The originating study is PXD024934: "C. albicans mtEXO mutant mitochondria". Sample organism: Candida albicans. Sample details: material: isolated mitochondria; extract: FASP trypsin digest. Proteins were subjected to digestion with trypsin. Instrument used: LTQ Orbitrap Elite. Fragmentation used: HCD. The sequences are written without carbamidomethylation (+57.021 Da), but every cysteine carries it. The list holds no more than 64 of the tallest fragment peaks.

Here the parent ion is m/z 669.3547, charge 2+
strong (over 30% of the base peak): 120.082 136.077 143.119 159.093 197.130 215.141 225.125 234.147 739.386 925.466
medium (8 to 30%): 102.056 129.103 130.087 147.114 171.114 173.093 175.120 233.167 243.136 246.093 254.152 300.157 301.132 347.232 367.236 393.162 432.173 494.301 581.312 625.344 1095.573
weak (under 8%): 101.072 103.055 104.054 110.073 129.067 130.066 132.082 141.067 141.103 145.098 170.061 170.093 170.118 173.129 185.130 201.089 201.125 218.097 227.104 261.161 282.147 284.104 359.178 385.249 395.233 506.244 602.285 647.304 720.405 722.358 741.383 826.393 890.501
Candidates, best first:
1) ELGLWNMFLSK, probability 99%
Mods: none
Chemical formula: C63H96N14O16S
Monoisotopic mass: 1336.6849 Da
Mass error: +7.4 ppm
Share of listed intensity explained: 77%
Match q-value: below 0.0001
Protein: Acyl-CoA dehydrogenase (CAALFM_CR08920WA, A0A1D8PTU4)
Species: Candida albicans
Fragment matches: {"a(1)": 102.056, "immonium M": 104.054, "immonium F": 120.082, "y(1)-H2O": 129.103, "y(1)-NH3": 130.087, "int LG-CO": 143.119, "y(1)": 147.114, "immonium W": 159.093, "int LG": 171.114, "int LS-CO": 173.129, "int LS": 201.125, "a(2)": 215.141, "int NM-CO": 218.097, "b(2)-H2O": 225.125, "int FL-CO": 233.167, "y(2)": 234.147, "b(2)": 243.136, "int NM": 246.093, "int FL": 261.161, "b(3)-H2O": 282.147, "b(3)": 300.157, "int WN": 301.132, "y(3)": 347.232, "int NMF": 393.162, "b(4)-H2O": 395.233, "int WNM": 432.173, "y(4)": 494.301, "int NMFL": 506.244, "b(5)-H2O": 581.312, "y(5)": 625.344, "y(6)-NH3": 722.358, "y(6)": 739.386, "b(7)-H2O": 826.393, "y(7)": 925.466, "y(9)": 1095.573}